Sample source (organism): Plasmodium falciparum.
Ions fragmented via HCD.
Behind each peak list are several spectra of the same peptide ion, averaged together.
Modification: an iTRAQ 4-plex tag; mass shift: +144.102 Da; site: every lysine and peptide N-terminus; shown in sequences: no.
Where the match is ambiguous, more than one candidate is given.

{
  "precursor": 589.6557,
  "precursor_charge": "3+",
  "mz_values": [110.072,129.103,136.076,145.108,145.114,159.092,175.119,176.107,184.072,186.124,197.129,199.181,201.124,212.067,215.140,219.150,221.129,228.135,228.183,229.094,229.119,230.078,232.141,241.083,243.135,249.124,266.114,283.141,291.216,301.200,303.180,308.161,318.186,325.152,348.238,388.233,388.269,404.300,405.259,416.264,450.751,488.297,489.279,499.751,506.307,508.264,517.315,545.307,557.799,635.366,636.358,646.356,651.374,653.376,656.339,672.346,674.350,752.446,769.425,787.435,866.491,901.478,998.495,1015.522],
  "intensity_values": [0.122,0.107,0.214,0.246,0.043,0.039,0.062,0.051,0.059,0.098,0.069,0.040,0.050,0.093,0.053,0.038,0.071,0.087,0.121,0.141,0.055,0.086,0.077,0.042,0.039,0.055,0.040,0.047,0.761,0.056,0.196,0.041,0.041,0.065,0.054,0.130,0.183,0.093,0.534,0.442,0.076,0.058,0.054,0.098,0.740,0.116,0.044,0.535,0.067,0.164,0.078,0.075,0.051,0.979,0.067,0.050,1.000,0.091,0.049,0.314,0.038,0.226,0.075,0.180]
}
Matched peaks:
674.350	b5
653.376	y4
291.216	y1
506.307	y3
545.307	b4
405.259	y2
416.264	b3
787.435	b6
145.108	tag ion
901.478	b7
303.180	b2
388.269	a3
1015.522	b8
635.366	y4-H2O
229.094	int NN
388.233	y2-NH3
752.446	y5
228.135	int LN
232.141	b1
998.495	b8-NH3
646.356	a5
221.129	int FT-CO
656.339	b5-H2O
488.297	y3-H2O
249.124	int FT
489.279	y3-NH3
215.140	int LE-CO
769.425	b6-H2O
517.315	a4
318.186	y4-H2O^2
243.135	int LE
866.491	y6
Peptide candidates:
  SALEELNNVFTNK - almost certain, 99%
PTMs: only the fixed ones
Monoisotopic mass: 1765.9454 Da
Cleavages seen: 12 of 12
From protein: Cytoadherence-linked asexual protein 3.1 (CLAG3.1, O77310)
Taxon: Plasmodium falciparum
Residues whose order the peaks leave open: none